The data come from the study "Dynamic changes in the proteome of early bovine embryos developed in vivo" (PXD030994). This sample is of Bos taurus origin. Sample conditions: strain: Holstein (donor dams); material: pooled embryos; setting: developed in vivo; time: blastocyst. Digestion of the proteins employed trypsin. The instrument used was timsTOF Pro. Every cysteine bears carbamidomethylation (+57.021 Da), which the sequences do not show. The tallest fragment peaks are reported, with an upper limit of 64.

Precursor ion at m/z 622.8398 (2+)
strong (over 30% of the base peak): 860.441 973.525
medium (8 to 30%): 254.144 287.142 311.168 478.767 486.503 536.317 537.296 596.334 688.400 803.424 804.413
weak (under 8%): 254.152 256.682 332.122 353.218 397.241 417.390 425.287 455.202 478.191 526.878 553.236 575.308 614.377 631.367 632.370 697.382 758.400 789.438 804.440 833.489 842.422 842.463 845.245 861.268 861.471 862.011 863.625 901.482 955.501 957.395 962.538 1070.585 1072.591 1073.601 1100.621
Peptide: ATVLGDGTLEIR
How sure: confident, 99%
Other candidates: none in contention
PTMs: none | Formula: C53H93N15O19 | Calculated monoisotopic mass: 1243.6772 Da | Precursor error: -9.8 ppm | Protein: Leucine rich repeat and Ig domain containing 2 (LINGO2, A0AAA9SHP1) | Position in protein: 460-471 | Species: Bos taurus | Precursor neutral mass: 1243.665 Da
Assigned peaks:
- 631.367: y5
- 688.400: y6 +G
- 803.424: y7 +D
- 860.441: y8 +G
- 973.525: y9 +L
- 1072.591: y10 +V
- 1070.585: b11
- 842.422: y8-H2O
- 955.501: y9-H2O
- 254.152: b3-H2O